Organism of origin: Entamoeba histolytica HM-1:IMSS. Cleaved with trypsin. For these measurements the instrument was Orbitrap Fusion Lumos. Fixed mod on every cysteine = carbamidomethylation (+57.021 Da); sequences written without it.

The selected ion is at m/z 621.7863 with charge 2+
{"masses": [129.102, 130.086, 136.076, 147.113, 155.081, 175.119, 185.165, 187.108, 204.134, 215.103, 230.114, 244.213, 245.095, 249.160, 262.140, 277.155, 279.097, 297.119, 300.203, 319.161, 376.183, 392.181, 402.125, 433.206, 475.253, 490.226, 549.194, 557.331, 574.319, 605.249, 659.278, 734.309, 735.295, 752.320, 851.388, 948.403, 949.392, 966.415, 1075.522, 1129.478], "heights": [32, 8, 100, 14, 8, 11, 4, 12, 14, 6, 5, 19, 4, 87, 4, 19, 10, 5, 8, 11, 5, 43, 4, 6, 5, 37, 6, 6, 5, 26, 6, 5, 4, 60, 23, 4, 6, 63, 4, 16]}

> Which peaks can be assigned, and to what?
147.11 y1 | 204.13 y2 | 319.16 y3 | 433.21 y4 | 490.23 y5 | 605.25 y6 | 752.32 y7 | 851.39 y8 | 966.42 y9 | 1129.48 y10 | 277.16 b2 | 392.18 b3 | 129.10 y1-H2O | 130.09 y1-NH3 | 187.11 y2-NH3 | 734.31 y7-H2O | 735.30 y7-NH3 | 948.40 y9-H2O | 949.39 y9-NH3 | 249.16 a2 | 215.10 int(DV) | 279.10 int(YD) | 402.13 int(DGND) | 136.08 Y immonium

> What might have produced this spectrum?
LYDVFDGNDGK (very high, 99%)

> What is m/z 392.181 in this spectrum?
m/z 392.181 is identified as b3, representing the first 3 residues (LYD), charge 1+.

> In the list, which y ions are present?
y1, y2, y3, y4, y5, y6, y7, y8, y9 and y10.

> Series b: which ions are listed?
b2 and b3.

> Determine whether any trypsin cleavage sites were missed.
None were missed.